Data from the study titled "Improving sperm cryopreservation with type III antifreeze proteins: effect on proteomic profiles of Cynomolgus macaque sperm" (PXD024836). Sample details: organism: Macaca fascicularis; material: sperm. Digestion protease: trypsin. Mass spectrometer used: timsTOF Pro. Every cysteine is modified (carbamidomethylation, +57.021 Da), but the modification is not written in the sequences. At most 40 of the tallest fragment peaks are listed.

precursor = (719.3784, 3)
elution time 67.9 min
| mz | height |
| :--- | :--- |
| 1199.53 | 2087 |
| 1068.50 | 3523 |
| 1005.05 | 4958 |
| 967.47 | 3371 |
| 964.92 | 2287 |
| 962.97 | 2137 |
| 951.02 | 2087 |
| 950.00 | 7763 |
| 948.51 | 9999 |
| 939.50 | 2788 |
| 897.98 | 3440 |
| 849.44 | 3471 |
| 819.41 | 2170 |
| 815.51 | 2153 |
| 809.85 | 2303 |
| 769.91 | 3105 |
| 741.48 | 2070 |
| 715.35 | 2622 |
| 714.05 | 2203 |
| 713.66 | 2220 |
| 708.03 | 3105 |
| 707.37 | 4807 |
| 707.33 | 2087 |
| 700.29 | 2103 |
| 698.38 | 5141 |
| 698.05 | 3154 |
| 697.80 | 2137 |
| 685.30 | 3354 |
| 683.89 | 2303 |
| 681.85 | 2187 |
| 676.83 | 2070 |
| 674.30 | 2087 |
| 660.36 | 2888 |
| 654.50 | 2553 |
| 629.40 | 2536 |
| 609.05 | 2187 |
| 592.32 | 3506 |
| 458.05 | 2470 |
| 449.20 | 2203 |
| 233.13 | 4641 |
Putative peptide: M[+15.9949]ITSQDVLHSWTIPTLGLK (prob. 0.60); alternatively something else (prob. 0.40)
Ion assignments: 741.48 -> y7, 897.98 -> y16^2, 948.51 -> y17^2, 1005.05 -> y18^2, 449.20 -> b4, 939.50 -> y17-H2O^2, 233.13 -> a2, 698.05 -> precursor-CH4SO^3, 698.38 -> precursor-CH4SO^3 M+1